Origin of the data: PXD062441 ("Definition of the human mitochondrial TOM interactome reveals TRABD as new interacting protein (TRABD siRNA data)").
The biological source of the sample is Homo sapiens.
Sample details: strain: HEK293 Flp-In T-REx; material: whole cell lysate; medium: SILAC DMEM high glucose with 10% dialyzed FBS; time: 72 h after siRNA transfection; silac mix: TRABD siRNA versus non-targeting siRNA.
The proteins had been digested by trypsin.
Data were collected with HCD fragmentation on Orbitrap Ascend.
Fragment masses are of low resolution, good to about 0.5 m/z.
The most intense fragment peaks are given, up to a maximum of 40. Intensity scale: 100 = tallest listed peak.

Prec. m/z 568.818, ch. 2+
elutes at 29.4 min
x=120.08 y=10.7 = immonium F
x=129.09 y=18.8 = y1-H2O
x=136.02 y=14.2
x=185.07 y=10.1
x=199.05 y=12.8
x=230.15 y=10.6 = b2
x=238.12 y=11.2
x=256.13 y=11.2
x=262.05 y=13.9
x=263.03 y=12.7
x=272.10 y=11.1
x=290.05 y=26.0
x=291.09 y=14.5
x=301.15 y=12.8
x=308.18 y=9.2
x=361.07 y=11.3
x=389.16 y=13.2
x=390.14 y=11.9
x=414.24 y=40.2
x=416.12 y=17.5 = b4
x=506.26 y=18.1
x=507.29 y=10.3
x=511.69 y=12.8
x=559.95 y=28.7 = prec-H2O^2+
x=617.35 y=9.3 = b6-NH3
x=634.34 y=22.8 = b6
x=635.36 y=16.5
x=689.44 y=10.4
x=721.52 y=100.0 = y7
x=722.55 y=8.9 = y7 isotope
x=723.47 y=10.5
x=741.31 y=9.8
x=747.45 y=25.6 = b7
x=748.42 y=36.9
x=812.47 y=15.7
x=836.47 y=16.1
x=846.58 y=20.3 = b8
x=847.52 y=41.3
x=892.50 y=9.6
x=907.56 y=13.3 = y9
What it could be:
1) KTGEFAIVSGK - high, 99%
Modifications: none; Monoisotopic mass: 1135.6237 Da; Cleavages seen: 5 of 10; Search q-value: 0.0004; From protein: Pancreatic lipase-related protein 3 (PNLIPRP3, Q17RR3); Protein positions: 383-393; Order taken from the database: K1-T2, G3-E4, F5-A6, S9-K11